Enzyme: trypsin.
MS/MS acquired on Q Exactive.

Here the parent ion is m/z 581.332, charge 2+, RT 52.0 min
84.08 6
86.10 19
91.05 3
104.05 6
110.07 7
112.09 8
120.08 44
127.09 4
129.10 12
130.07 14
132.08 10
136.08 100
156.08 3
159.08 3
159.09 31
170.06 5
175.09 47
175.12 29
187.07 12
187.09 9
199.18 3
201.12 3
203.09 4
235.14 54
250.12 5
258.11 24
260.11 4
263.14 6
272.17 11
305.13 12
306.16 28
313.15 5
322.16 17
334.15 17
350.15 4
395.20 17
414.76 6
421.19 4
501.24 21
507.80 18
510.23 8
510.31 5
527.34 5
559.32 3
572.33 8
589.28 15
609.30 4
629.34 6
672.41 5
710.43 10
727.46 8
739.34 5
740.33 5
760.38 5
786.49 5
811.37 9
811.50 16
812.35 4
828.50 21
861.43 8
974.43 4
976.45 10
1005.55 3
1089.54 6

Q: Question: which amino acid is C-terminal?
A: R, that is, arginine.

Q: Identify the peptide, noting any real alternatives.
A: FWTSLVRPR
Confidence: very strong

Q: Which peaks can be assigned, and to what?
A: imm F (120.08), imm W (159.09), y1 (175.12), a2 (306.16), y7 (828.50), imm L/I (86.10), y8^2+ (507.80), b2 (334.15), y2 (272.17), y6-NH3 (710.43), y6 (727.46), parent-H2O^2+ (572.33), imm R-NH3 (112.09), y7^2+ (414.76), y4-NH3 (510.31), y4 (527.34)

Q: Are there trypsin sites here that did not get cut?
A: Missed sites: 0.

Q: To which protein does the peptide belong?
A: Peptidase, S9B (Dipeptidyl peptidase IV) subfamily (MXAN_6038, Q1CZK0), residues 495 to 503.

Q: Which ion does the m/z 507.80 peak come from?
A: At m/z 507.80 the ion is y8^2+, which denotes the last 8 residues (WTSLVRPR), charge 2+.